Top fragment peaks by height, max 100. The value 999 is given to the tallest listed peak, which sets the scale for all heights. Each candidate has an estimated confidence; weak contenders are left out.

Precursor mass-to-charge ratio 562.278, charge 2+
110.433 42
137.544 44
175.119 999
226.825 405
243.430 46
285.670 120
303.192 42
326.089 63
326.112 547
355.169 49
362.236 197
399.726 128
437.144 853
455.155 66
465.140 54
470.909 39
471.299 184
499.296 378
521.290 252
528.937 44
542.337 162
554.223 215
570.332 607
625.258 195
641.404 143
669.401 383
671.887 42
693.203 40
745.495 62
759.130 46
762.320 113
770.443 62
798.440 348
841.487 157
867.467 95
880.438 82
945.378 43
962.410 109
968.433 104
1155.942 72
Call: [TMTpro]-GHAVEC[Trioxidation]R
Reliability: good, 90%
Modifications: a TMTpro tag on the N-terminus and trioxidation on C6
Molecular formula: C38[13C]7H75N13[15N]2O16S
Monoisotopic mass: 1122.5412 Da
Share of listed intensity explained: 73%
Bond coverage: 6 of 6
Measured neutral mass: 1122.541 Da
Fragment matches:
175.119: y1
326.112: y2
362.236: b1
399.726: b5++
437.144: y3-H2O
455.155: y3
471.299: a2
499.296: b2
542.337: a3
554.223: y4
570.332: b3
625.258: y5
641.404: a4
669.401: b4
762.320: y6
770.443: a5
798.440: b5

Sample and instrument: Proteolysis: trypsin. These spectra were measured on Orbitrap Fusion Lumos.